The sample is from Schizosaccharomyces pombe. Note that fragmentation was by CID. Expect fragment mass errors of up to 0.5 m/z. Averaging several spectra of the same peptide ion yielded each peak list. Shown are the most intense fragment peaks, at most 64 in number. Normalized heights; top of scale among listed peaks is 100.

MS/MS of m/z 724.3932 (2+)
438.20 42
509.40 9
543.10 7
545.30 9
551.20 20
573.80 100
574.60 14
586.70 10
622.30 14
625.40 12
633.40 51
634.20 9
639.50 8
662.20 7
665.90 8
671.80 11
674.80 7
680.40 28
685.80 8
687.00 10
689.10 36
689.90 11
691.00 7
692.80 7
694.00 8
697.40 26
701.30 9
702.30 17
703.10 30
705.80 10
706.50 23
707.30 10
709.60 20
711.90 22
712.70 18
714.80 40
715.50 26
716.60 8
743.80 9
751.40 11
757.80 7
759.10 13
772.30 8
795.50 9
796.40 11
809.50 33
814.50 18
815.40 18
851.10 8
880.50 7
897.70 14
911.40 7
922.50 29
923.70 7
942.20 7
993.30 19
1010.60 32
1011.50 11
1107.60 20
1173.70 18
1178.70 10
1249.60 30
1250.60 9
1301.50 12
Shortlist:
* VVAANAIEELYQK [0.99]
Mods: none
Chemical formula: C65H106N16O21
Calculated mass: 1446.7718 Da
Organism: Schizosaccharomyces pombe
Residues whose order the peaks leave open: N5-A6
Fragment ions:
438.20,y(3)
551.20,y(4)
622.30,b(7)-17
625.40,y(11)^2
639.50,b(7)
674.80,y(12)^2
680.40,y(5)
715.50,precursor-18^2
751.40,b(8)-17
809.50,y(6)
880.50,b(9)-17
922.50,y(7)
1010.60,b(10)
1011.50,b(10) isotope
1107.60,y(9)
1173.70,b(11)
1178.70,y(10)
1249.60,y(11)
1250.60,y(11) isotope
1301.50,b(12)